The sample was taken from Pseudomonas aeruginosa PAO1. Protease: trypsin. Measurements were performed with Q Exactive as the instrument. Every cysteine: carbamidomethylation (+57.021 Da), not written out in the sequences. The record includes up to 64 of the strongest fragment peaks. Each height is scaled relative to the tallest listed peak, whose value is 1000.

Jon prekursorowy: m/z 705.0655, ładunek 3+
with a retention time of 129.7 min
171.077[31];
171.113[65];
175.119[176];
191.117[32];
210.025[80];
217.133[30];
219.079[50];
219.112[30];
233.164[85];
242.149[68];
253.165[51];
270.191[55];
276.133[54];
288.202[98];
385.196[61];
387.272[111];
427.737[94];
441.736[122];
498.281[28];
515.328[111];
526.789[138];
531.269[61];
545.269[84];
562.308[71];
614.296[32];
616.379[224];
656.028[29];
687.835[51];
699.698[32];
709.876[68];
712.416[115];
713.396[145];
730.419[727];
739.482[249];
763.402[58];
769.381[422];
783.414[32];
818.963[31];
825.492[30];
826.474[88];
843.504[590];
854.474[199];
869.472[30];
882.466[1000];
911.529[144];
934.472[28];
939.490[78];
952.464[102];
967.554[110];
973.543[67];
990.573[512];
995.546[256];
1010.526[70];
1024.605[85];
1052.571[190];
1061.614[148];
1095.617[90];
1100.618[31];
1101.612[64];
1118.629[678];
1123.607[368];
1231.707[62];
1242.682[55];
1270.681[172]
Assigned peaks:
* 171.11 = int GL
* 175.12 = y1
* 191.12 = int AF-CO
* 219.11 = int AF
* 242.15 = int IGA
* 253.17 = b2-NH3
* 270.19 = b2
* 276.13 = int GAF
* 288.20 = y2
* 385.20 = b7(2+)
* 387.27 = y3
* 441.74 = b8(2+)
* 498.28 = b9(2+)
* 515.33 = y4
* 526.79 = b10(2+)
* 562.31 = b11(2+)
* 616.38 = y5
* 712.42 = y6-H2O
* 713.40 = y6-NH3
* 730.42 = y6
* 769.38 = b7
* 825.49 = y7-H2O
* 826.47 = y7-NH3
* 843.50 = y7
* 854.47 = a8
* 882.47 = b8
* 967.55 = a9
* 973.54 = y8-NH3
* 990.57 = y8
* 995.55 = b9
* 1052.57 = b10
* 1061.61 = y9
* 1095.62 = a11
* 1100.62 = y10-H2O
* 1101.61 = y10-NH3
* 1118.63 = y10
* 1123.61 = b11
* 1231.71 = y11
* 1242.68 = a12
* 1270.68 = b12
Best hit: IRPESEGLIGAFLNTQVLR - 0.99
Elemental formula: C94H157N27O28; Calculated mass: 2112.1691 Da; Bonds covered: 13 of 18; Neutral mass: 2112.175 Da; Order not shown by the fragments: I1-R2, P3-G7